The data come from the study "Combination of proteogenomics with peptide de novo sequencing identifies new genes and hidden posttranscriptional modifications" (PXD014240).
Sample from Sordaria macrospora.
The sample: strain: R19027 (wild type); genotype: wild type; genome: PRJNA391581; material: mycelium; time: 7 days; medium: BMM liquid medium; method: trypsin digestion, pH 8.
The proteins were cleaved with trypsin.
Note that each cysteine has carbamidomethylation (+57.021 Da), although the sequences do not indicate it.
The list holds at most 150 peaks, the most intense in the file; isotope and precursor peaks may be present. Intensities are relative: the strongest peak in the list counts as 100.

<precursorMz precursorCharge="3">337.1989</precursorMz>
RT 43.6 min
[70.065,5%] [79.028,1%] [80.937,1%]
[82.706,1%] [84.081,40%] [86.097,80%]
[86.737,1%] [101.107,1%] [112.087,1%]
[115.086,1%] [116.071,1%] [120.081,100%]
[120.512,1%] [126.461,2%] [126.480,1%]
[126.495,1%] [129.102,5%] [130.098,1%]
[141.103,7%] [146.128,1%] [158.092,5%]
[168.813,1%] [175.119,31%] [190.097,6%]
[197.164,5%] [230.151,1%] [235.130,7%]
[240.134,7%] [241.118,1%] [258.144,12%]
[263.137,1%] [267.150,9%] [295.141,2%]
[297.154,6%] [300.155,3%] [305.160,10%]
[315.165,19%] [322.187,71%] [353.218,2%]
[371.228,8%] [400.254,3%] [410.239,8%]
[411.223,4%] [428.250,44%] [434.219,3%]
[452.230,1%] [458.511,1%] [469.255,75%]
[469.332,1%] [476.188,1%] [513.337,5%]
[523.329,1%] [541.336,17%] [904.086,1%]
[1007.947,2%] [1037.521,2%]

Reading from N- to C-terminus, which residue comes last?
Arginine, i.e. R.

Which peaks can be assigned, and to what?
m/z 175.119: y1 +R
m/z 322.187: y2 +F
m/z 469.255: y3 +F
m/z 235.130: y3²⁺
m/z 258.144: b2 +KE
m/z 371.228: b3 +L
m/z 428.250: b4 +G
m/z 541.336: b5 +L
m/z 158.092: y1-NH3
m/z 305.160: y2-NH3
m/z 452.230: y3-NH3
m/z 240.134: b2-H2O
m/z 241.118: b2-NH3
m/z 353.218: b3-H2O
m/z 410.239: b4-H2O
m/z 411.223: b4-NH3
m/z 101.107: a1
m/z 230.151: a2
m/z 400.254: a4
m/z 513.337: a5
m/z 267.150: internal-FF-CO
m/z 295.141: internal-FF
m/z 300.155: internal-ELG
m/z 84.081: Imm-K-NH3
m/z 86.097: Imm-L/I
m/z 112.087: Imm-R-NH3
m/z 120.081: Imm-F

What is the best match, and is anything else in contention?
KELGLFFR - confident